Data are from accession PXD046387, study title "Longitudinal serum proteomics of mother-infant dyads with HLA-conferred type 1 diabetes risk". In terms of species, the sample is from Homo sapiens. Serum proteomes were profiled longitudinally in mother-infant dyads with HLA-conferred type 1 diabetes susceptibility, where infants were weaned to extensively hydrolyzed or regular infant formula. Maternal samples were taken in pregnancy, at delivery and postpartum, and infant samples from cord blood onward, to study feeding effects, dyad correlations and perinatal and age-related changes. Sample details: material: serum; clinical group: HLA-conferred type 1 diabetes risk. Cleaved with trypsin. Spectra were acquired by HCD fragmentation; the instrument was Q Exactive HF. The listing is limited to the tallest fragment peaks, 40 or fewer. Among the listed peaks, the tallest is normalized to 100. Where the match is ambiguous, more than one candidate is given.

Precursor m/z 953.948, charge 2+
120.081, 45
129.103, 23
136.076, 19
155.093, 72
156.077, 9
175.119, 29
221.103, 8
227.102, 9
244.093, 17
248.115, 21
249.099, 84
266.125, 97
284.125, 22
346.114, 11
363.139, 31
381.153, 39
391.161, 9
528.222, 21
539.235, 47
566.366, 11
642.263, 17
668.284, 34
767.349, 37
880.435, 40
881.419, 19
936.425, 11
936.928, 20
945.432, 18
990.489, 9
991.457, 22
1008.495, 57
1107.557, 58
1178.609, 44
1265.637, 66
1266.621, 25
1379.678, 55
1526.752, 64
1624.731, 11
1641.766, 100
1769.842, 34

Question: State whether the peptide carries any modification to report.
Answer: No, none.

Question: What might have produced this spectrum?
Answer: HQDFNSAVQLVENFCR
Probability correct: 99%

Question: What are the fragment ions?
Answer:
120.081	imm F
175.119	y1
244.093	int(QD)
248.115	b2-H2O
249.099	b2-NH3
266.125	b2
363.139	b3-H2O
381.153	b3
391.161	int(QDF)
528.222	b4
539.235	y4
642.263	b5
668.284	y5
767.349	y6
880.435	y7
945.432	p-NH3^2
990.489	y8-H2O
991.457	y8-NH3
1008.495	y8
1107.557	y9
1178.609	y10
1265.637	y11
1379.678	y12
1526.752	y13
1624.731	y14-NH3
1641.766	y14
1769.842	y15

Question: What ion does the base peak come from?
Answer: m/z 1641.766 is labelled y14, which refers to the last 14 residues (DFNSAVQLVENFCR), charge 1+.

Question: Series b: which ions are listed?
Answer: b2, b3, b4 and b5.

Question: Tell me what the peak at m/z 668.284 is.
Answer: It is y5 at m/z 668.284: the last 5 residues (ENFCR), charge 1+.

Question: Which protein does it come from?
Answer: Prothrombin (F2, P00734), residues 248 to 263.